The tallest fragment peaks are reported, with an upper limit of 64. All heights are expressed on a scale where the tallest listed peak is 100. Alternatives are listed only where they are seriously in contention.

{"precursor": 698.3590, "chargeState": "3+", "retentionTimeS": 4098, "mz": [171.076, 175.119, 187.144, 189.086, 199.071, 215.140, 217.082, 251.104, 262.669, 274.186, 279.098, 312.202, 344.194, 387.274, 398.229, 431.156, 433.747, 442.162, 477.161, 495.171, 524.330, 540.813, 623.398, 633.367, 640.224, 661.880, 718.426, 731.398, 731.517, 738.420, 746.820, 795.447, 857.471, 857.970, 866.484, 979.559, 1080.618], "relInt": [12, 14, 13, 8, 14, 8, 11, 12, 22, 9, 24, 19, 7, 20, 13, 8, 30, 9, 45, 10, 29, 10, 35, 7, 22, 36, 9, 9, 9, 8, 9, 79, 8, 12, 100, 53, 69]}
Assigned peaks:
175.119 y1
274.186 y2
387.274 y3
524.330 y4
262.669 y4++
623.398 y5
312.202 y5++
738.420 y6
795.447 y7
398.229 y7++
866.484 y8
433.747 y8++
979.559 y9
1080.618 y10
540.813 y10++
661.880 y11++
718.426 y12++
857.471 y14++
217.082 b2
495.171 b4
199.071 b2-H2O
477.161 b4-H2O
640.224 b5-H2O
189.086 a2
187.144 int(TL-CO)
215.140 int(TL)
251.104 int(SY)
279.098 int(YD)
344.194 int(K[GG]T)
442.162 int(YDY)
857.970 y14++ iso1
Interpretation: ESYDYLK[GG]TLAGDVHIVR, probability 0.99
Mods: a diglycine remnant of ubiquitin on K7; Molecular formula: C93H145N25O30; Calculated monoisotopic mass: 2092.0589 Da; Precursor mass error: -1.8 ppm; Share of listed intensity explained: 93%; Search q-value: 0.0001; From protein: Vacuolar protein sorting-associated protein 29 (Vps29, Q9QZ88)

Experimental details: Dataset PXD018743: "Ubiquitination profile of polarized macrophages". Origin (species): Mus musculus. Sample details: material: macrophages; treatment: vehicle (PBS); extract: K-ε-GG ubiquitin remnant peptide enrichment. Proteins were subjected to digestion with trypsin. Note that the data were acquired on Q Exactive with HCD fragmentation.